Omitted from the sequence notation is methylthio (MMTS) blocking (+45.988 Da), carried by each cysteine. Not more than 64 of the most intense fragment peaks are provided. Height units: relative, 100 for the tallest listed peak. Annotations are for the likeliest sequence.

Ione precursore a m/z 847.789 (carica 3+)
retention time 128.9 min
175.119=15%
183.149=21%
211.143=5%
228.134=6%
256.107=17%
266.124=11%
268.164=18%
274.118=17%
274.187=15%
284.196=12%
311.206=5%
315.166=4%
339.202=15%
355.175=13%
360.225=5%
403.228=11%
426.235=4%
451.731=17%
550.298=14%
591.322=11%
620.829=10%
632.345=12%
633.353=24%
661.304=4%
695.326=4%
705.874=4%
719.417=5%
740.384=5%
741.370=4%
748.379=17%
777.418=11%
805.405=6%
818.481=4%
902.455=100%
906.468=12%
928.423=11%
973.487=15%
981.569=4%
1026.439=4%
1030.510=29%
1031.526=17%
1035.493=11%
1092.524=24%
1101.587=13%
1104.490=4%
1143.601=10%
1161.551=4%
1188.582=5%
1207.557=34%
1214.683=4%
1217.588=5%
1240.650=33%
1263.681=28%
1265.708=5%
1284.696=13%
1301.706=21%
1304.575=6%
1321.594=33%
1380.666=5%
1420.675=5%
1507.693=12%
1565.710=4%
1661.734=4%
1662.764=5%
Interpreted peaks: y3 +NVK = 360.225 | y6 +SSV = 633.353 | y7 +N[Deamidated] = 748.379 | y8 +G = 805.405 | y9 +P = 902.455 | y9 2+ = 451.731 | y10 +A = 973.487 | y11 +G = 1030.510 | y12 +L = 1143.601 | y13 +P = 1240.650 | y13 2+ = 620.829 | b11 = 1101.587 | b12 +L = 1214.683 | b13 +S = 1301.706 | b4-NH3 = 426.235 | b13-NH3 = 1284.696 | internal PLG = 268.164 | internal NSI = 315.166 | internal PLGA = 339.202
Hits:
#1 KNSISGLSSLNLSPLGAPGN[Deamidated]SSVNVK (prob. 90%)
Modified residues: deamidation on N20; Calculated mass: 2540.3446 Da; Intensity explained: 43%; Protein match: Arrestin-related trafficking adapter 3 (ALY2, P47029); Taxon: Saccharomyces cerevisiae; Residues whose order the peaks leave open: K1-N11, S21-V23, N24-K26

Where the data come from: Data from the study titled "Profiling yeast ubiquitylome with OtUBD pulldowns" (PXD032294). The sample analysed here came from Saccharomyces cerevisiae. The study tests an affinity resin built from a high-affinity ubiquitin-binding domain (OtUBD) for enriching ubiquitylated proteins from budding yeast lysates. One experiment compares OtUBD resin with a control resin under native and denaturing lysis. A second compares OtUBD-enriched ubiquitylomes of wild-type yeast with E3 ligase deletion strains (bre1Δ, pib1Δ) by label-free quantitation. The digest was prepared with trypsin. Spectra from Q Exactive.